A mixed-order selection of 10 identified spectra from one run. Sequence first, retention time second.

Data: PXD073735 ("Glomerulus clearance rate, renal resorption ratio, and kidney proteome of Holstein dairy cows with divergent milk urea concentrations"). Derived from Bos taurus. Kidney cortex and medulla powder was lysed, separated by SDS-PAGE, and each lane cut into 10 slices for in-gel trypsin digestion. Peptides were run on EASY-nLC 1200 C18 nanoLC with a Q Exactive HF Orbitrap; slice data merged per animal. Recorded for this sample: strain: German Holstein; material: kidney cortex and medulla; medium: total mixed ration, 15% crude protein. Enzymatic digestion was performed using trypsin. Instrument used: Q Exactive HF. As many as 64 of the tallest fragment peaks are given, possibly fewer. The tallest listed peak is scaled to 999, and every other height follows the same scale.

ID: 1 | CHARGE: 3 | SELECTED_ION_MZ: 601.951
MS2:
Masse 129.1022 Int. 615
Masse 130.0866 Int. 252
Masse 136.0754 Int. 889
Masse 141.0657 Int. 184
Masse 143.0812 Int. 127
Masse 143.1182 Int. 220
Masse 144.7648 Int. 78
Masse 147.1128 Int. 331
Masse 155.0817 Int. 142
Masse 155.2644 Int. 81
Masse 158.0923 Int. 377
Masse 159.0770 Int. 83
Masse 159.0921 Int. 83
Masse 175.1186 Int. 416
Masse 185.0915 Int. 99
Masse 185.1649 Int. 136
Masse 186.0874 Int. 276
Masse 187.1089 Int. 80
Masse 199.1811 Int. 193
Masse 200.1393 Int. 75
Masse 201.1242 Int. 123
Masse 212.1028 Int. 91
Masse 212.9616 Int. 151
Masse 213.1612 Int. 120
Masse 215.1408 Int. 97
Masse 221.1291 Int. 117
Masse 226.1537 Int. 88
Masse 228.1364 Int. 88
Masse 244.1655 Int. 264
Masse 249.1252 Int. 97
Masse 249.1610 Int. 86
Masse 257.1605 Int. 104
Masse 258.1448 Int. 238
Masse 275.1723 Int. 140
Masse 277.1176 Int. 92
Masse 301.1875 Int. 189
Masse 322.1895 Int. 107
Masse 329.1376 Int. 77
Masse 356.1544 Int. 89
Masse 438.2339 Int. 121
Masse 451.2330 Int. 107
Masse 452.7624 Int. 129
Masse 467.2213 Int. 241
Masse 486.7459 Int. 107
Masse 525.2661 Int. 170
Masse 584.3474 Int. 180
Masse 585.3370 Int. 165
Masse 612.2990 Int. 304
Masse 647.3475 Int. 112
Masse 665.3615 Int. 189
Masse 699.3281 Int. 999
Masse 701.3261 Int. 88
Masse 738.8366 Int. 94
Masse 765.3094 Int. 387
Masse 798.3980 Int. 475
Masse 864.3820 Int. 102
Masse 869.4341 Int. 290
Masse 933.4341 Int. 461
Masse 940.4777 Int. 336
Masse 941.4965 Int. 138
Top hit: NASTFEDVAAVSSSYQK
Probability correct: 0.99
Lower-ranked matches: none close
Fragment matches: 129.10 -> y1-H2O, 130.09 -> y1-NH3, 136.08 -> immonium Y, 141.07 -> internal AS-H2O, 143.08 -> internal AA, 147.11 -> y1, 158.09 -> a2, 159.08 -> internal AS, 186.09 -> b2, 187.11 -> internal VS, 221.13 -> internal TF-CO, 249.13 -> internal TF, 257.16 -> y2-H2O, 258.14 -> y2-NH3, 275.17 -> y2, 277.12 -> internal FE, 356.15 -> b4-H2O, 438.23 -> y3, 525.27 -> y4, 612.30 -> y5, 699.33 -> y6, 765.31 -> b7, 798.40 -> y7, 864.38 -> b8, 869.43 -> y8, 940.48 -> y9
Eluted at 52.5 min

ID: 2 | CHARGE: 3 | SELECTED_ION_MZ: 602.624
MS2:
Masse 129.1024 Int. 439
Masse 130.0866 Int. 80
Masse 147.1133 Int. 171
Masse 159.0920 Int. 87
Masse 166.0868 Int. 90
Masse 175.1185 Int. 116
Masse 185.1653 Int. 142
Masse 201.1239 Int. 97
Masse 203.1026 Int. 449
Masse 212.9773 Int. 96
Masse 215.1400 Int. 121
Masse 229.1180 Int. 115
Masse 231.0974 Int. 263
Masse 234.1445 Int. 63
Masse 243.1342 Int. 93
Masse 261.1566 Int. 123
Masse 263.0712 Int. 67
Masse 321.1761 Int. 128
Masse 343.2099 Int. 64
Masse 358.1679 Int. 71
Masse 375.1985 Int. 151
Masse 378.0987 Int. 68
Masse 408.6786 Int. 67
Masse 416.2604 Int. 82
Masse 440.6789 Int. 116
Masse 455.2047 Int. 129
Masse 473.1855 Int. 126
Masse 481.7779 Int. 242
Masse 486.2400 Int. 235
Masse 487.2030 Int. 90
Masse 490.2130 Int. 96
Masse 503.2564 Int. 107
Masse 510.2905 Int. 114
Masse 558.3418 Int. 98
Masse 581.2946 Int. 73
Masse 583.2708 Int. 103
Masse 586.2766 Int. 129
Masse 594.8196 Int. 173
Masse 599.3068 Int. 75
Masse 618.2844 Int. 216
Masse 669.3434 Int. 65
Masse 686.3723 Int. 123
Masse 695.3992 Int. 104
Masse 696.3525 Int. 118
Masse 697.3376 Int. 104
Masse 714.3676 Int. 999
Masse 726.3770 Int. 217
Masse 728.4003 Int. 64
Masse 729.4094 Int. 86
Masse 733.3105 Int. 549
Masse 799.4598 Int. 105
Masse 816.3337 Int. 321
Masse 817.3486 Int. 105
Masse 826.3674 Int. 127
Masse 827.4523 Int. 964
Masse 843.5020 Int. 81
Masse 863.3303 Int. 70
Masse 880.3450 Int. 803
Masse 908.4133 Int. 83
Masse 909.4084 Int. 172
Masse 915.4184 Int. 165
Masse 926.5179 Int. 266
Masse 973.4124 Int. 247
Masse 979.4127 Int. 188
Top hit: KLEDDILVM(+15.99)DDQNNK
Probability correct: 0.99
Lower-ranked matches: none close
Fragment matches: 129.10 -> y1-H2O, 130.09 -> y1-NH3, 147.11 -> y1, 201.12 -> internal DI-CO, 215.14 -> internal LE-CO, 229.12 -> internal DI, 243.13 -> internal LE, 261.16 -> y2, 263.07 -> internal M(+15.99)D, 358.17 -> y3-NH3, 375.20 -> y3, 378.10 -> internal M(+15.99)DD, 408.68 -> y7-CH4SO 2+, 440.68 -> y7 2+, 473.19 -> internal LEDD, 490.21 -> y8 2+, 503.26 -> y4, 581.29 -> precursor-CH4SO 3+, 583.27 -> b5-H2O, 586.28 -> b10-NH3 2+, 618.28 -> y5, 686.37 -> a6, 696.35 -> b6-H2O, 697.34 -> b6-NH3, 714.37 -> b6, 733.31 -> y6, 799.46 -> a7, 827.45 -> b7, 863.33 -> y7-NH3, 880.35 -> y7, 915.42 -> y8-CH4SO, 926.52 -> b8, 979.41 -> y8
Eluted at 46.0 min

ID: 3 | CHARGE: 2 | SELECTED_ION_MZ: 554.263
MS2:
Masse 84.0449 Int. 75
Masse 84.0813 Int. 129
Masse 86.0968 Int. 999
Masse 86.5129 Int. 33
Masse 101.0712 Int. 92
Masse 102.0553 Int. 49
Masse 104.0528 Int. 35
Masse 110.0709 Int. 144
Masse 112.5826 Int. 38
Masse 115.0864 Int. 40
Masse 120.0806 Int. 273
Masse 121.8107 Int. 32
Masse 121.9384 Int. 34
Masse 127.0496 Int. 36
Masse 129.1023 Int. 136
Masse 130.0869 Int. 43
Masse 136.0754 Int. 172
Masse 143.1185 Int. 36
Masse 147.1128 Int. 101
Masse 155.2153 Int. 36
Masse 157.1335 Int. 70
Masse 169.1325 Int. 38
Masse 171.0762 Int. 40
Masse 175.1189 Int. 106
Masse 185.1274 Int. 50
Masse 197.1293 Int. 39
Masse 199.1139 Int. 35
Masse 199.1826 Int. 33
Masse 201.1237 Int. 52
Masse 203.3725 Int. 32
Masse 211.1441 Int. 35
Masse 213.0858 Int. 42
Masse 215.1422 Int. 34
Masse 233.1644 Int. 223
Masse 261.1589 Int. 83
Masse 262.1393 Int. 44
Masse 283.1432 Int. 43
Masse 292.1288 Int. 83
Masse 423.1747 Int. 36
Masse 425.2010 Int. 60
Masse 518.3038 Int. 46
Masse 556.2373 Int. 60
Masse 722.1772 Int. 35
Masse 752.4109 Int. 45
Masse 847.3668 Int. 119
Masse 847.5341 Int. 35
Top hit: IFYQMYDK
Probability correct: 0.99
Lower-ranked matches: none close
Fragment matches: 84.04 -> immonium Q-NH3, 84.08 -> immonium K-NH3, 86.10 -> immonium L/I, 101.07 -> immonium Q, 104.05 -> immonium M, 120.08 -> immonium F, 129.10 -> y1-H2O, 130.09 -> y1-NH3, 136.08 -> immonium Y, 147.11 -> y1, 233.16 -> a2, 261.16 -> b2, 262.14 -> y2, 292.13 -> internal YQ, 425.20 -> y3, 556.24 -> y4, 847.37 -> y6
Eluted at 47.8 min

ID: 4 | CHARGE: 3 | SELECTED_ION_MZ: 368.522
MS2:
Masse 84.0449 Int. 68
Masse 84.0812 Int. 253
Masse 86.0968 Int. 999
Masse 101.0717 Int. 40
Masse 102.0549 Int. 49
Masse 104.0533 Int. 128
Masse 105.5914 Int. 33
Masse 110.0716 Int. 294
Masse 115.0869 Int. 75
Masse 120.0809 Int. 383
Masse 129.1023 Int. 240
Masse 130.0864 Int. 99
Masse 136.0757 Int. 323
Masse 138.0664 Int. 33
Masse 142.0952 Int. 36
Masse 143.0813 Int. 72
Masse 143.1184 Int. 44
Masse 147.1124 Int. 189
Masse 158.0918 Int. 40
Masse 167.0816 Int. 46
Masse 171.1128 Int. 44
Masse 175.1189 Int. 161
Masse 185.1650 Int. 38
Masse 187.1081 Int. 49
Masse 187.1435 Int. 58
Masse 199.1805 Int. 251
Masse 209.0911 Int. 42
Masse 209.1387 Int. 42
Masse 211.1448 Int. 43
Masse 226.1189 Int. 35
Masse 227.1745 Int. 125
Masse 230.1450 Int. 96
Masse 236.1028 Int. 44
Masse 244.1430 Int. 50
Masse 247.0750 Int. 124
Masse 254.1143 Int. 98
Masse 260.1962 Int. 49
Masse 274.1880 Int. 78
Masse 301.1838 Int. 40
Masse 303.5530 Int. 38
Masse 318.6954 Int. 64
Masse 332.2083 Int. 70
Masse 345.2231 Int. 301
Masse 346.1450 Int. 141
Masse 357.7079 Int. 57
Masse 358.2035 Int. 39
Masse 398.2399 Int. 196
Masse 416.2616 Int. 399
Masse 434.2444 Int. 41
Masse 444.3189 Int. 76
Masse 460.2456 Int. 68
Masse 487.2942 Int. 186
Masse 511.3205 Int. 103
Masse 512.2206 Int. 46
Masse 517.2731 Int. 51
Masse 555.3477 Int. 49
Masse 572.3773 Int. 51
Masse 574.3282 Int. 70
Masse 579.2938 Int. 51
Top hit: MDVPSSAAAVR
Probability correct: 0.99
Lower-ranked matches: none close
Fragment matches: 104.05 -> immonium M, 158.09 -> y1-NH3, 175.12 -> y1, 247.08 -> b2, 274.19 -> y2, 345.22 -> y3, 346.15 -> b3, 416.26 -> y4, 487.29 -> y5, 512.22 -> b5-H2O, 574.33 -> y6
Eluted at 35.8 min

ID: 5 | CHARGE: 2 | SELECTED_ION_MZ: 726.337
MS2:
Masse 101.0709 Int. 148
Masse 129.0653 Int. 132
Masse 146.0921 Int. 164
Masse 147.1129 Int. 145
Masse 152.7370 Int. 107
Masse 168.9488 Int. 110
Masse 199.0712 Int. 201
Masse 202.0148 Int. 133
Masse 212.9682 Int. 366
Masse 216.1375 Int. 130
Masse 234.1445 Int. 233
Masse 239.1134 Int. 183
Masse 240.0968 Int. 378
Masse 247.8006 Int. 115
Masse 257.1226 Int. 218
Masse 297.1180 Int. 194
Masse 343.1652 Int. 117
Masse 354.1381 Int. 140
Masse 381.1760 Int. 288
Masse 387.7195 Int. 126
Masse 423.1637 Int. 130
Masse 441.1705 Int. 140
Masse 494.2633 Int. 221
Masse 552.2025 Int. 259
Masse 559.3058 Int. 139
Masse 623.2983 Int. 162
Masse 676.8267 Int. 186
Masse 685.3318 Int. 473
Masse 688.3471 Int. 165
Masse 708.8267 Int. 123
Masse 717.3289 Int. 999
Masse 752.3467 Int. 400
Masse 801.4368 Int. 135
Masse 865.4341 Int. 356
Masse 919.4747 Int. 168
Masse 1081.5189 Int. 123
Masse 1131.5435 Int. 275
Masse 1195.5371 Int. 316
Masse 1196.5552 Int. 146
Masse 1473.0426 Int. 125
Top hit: QQGGSELEELM(+15.99)SK
Probability correct: 0.99
Lower-ranked matches: none close
Fragment matches: 101.07 -> a1, 147.11 -> y1, 216.14 -> y2-H2O, 234.14 -> y2, 239.11 -> b2-H2O, 240.10 -> b2-NH3, 257.12 -> b2, 297.12 -> b3-NH3, 354.14 -> b4-NH3, 381.18 -> y3, 441.17 -> b5-NH3, 494.26 -> y4, 559.31 -> y5-CH4SO, 623.30 -> y5, 688.35 -> y6-CH4SO, 717.33 -> precursor-H2O 2+, 752.35 -> y6, 801.44 -> y7-CH4SO, 865.43 -> y7, 1081.52 -> y9, 1131.54 -> y11-CH4SO, 1195.54 -> y11
Eluted at 36.0 min

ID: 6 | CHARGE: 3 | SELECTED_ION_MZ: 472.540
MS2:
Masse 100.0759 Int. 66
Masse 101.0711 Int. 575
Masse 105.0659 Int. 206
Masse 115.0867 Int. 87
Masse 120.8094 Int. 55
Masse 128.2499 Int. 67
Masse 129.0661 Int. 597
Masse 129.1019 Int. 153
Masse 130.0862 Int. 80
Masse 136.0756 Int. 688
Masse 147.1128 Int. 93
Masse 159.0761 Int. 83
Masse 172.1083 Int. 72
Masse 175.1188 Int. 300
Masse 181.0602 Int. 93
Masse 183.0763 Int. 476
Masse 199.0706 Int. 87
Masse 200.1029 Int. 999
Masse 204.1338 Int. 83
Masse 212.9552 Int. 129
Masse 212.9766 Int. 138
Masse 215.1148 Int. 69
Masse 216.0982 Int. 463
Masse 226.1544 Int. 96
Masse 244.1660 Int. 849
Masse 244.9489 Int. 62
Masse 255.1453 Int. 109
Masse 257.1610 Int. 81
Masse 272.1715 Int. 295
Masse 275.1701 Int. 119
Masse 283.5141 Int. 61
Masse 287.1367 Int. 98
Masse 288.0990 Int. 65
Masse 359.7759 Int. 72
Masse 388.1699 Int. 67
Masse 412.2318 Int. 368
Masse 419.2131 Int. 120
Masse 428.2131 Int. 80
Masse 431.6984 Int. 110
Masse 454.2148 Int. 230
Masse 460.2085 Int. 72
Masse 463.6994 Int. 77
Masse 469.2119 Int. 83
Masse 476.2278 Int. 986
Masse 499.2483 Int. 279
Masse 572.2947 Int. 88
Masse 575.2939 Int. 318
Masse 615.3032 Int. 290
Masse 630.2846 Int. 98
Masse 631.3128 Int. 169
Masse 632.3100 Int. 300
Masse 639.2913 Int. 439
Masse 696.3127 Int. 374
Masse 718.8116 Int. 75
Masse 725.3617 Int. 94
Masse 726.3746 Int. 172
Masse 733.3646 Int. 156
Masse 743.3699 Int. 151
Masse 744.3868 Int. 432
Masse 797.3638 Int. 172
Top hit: GASQAGM(+15.99)TGYGM(+15.99)PR
Probability correct: 0.99
Lower-ranked matches: none close
Fragment matches: 101.07 -> a2, 129.07 -> b2, 136.08 -> immonium Y, 175.12 -> y1, 216.10 -> b3, 255.15 -> y2-NH3, 272.17 -> y2, 287.14 -> internal ASQ, 412.23 -> y4-CH4SO, 463.70 -> y8-H2O 2+, 476.23 -> y4, 575.29 -> y5-CH4SO, 632.31 -> y6-CH4SO, 639.29 -> y5, 696.31 -> y6, 733.36 -> y7-CH4SO, 797.36 -> y7
Eluted at 15.3 min

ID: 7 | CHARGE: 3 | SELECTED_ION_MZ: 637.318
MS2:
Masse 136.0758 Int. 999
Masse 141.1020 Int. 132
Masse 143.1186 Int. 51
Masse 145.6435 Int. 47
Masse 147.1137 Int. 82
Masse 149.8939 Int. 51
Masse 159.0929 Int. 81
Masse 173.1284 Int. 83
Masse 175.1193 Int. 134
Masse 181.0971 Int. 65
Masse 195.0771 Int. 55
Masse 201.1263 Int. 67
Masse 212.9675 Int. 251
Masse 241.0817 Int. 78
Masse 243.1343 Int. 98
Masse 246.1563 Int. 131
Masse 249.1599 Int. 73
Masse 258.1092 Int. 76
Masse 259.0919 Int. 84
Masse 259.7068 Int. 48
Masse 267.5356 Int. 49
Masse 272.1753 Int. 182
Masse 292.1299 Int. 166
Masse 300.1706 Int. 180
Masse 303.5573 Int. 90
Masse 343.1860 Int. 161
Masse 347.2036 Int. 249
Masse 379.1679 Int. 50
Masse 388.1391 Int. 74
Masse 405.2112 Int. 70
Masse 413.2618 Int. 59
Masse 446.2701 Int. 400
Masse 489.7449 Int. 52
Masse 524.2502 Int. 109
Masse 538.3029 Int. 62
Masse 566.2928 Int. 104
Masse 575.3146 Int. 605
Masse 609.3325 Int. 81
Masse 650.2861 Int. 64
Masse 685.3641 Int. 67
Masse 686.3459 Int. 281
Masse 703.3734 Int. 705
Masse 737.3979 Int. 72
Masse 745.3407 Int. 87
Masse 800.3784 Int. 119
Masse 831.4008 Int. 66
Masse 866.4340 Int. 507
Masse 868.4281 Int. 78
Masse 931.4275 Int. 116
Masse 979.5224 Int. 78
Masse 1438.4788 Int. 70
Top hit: LWLEEEMLYQEVTAR
Probability correct: 0.99
Lower-ranked matches: none close
Fragment matches: 136.08 -> immonium Y, 159.09 -> immonium W, 175.12 -> y1, 241.08 -> internal EE-H2O, 243.13 -> internal LE, 246.16 -> y2, 258.11 -> internal QE, 259.09 -> internal EE, 272.18 -> a2, 292.13 -> internal YQ, 300.17 -> b2, 343.19 -> y6-H2O 2+, 347.20 -> y3, 405.21 -> internal LYQ, 446.27 -> y4, 575.31 -> y5, 685.36 -> y6-H2O, 686.35 -> y6-NH3, 703.37 -> y6, 800.38 -> b6, 866.43 -> y7, 931.43 -> b7, 979.52 -> y8
Eluted at 81.9 min

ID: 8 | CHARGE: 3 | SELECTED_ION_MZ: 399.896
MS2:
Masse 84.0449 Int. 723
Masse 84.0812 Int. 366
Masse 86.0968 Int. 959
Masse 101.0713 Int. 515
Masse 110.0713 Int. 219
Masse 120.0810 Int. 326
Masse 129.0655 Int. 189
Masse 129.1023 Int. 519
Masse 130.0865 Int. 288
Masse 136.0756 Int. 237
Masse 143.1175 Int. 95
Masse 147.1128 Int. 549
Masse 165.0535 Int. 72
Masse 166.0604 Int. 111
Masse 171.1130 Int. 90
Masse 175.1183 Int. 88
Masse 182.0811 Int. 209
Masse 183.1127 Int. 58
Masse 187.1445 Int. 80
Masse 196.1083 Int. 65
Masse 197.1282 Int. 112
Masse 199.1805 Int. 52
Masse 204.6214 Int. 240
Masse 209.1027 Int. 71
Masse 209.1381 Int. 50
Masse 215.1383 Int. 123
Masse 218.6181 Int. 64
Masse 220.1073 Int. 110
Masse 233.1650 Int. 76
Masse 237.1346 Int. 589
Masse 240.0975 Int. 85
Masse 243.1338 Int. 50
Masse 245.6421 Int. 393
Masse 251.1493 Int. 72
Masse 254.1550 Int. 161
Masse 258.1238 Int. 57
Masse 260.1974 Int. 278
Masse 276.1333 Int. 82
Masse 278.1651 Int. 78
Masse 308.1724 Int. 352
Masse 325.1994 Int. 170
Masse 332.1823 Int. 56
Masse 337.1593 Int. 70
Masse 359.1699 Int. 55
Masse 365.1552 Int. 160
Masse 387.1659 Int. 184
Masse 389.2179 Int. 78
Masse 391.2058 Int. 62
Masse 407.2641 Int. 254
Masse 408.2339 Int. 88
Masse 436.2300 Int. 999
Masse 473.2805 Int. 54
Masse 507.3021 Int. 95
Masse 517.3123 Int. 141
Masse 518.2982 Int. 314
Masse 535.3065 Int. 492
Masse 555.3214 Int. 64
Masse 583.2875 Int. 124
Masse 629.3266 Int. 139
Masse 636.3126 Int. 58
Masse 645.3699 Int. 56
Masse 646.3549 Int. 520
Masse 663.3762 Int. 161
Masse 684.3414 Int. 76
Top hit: VHAQVQQFLK
Probability correct: 0.99
Lower-ranked matches: none close
Fragment matches: 84.04 -> immonium Q-NH3, 84.08 -> immonium K-NH3, 86.10 -> immonium L/I, 101.07 -> immonium Q, 110.07 -> immonium H, 120.08 -> immonium F, 129.10 -> y1-H2O, 130.09 -> y1-NH3, 147.11 -> y1, 209.10 -> internal HA, 209.14 -> a2, 218.62 -> b4 2+, 237.13 -> b2, 260.20 -> y2, 276.13 -> internal QF, 308.17 -> b3, 332.18 -> b6 2+, 337.16 -> internal HAQ, 389.22 -> internal QFL, 407.26 -> y3, 408.23 -> a4, 436.23 -> b4, 507.30 -> a5, 517.31 -> y4-H2O, 518.30 -> y4-NH3, 535.31 -> b5, 646.35 -> y5-NH3, 663.38 -> y5
Eluted at 37.8 min

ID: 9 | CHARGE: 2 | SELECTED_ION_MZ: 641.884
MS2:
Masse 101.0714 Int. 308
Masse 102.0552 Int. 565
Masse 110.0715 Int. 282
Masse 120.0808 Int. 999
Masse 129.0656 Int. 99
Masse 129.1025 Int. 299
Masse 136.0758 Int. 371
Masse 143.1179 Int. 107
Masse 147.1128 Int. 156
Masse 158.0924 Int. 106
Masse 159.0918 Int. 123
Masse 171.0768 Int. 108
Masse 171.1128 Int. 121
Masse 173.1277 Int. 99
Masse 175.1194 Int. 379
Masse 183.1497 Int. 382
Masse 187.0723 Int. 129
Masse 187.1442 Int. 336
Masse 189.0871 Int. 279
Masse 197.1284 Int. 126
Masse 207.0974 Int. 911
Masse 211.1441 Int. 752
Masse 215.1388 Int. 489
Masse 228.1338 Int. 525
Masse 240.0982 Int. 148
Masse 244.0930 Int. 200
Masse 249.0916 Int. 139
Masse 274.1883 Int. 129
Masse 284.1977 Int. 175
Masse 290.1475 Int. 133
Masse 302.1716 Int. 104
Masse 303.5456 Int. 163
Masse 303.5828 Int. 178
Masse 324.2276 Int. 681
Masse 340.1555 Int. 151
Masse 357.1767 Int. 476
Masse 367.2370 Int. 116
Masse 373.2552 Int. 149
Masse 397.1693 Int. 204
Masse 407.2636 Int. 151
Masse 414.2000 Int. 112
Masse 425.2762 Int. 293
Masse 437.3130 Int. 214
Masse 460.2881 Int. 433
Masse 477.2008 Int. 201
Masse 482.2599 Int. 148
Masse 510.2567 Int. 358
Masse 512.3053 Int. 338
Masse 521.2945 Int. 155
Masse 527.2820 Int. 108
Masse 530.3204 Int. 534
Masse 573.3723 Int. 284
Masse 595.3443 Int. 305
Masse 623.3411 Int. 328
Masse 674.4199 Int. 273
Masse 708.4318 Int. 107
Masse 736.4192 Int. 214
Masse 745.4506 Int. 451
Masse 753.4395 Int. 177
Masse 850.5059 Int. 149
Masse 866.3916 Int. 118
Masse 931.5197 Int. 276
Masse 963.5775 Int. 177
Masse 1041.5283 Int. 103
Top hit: LNELGLLPLLTS
Probability correct: 0.99
Lower-ranked matches: none close
Fragment matches: 102.06 -> immonium E, 189.09 -> y2-H2O, 207.10 -> y2, 228.13 -> b2, 284.20 -> internal LGL, 302.17 -> y3-H2O, 324.23 -> internal LLP, 340.16 -> b3-NH3, 357.18 -> b3, 414.20 -> internal NELG, 425.28 -> internal PLLT, 437.31 -> internal LLPL, 510.26 -> b5-NH3, 512.31 -> y5-H2O, 527.28 -> b5, 530.32 -> y5, 623.34 -> b6-NH3, 736.42 -> b7-NH3, 753.44 -> b7, 850.51 -> b8, 963.58 -> b9
Probable co-eluting peptide: TM(+15.99)VEFLEQGEATLSVVR, 3+, precursor 642.33. Ions: 175.12 -> y1, 249.09 -> b2, 274.19 -> y2, 373.26 -> y3, 460.29 -> y4, 477.20 -> b4, 573.37 -> y5, 674.42 -> y6, 745.45 -> y7, 866.39 -> b7, 931.52 -> y9
Eluted at 85.6 min

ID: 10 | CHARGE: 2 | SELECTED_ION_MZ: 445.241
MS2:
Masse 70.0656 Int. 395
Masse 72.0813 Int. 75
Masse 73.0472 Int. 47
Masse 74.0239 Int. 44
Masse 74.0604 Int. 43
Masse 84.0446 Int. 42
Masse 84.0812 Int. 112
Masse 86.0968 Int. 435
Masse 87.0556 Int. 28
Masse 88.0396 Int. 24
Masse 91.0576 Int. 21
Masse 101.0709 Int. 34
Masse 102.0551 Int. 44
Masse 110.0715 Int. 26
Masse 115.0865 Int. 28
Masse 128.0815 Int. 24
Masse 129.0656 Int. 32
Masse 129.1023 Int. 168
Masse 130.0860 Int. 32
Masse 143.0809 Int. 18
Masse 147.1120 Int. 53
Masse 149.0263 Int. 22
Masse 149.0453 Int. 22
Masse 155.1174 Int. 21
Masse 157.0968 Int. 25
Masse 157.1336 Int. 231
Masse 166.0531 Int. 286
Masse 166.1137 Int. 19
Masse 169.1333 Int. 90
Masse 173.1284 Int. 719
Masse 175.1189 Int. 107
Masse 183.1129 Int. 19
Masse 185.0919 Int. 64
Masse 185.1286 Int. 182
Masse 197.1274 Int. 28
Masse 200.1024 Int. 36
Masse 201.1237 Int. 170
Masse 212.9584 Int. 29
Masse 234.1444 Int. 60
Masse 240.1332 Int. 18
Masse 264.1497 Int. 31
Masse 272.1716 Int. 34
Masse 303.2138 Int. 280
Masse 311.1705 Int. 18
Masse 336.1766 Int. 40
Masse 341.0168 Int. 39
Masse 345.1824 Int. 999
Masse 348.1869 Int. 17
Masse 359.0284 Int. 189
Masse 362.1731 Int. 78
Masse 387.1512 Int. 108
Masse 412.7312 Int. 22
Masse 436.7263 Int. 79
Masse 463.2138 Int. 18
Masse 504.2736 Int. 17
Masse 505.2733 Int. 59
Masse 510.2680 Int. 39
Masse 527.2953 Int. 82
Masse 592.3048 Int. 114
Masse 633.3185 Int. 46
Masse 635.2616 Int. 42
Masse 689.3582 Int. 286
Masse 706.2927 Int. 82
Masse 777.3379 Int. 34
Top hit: SLPSSDKR
Probability correct: 0.99
Lower-ranked matches: none close
Fragment matches: 70.07 -> immonium P, 84.08 -> immonium K-NH3, 86.10 -> immonium L/I, 88.04 -> immonium D, 157.10 -> internal PS-CO, 173.13 -> a2, 175.12 -> y1, 183.11 -> b2-H2O, 185.09 -> internal PS, 201.12 -> b2, 303.21 -> y2, 336.18 -> y6-H2O 2+, 345.18 -> y6 2+, 387.15 -> internal PSSD, 436.73 -> precursor-NH3 2+, 505.27 -> y4, 592.30 -> y5, 689.36 -> y6
Eluted at 9.0 min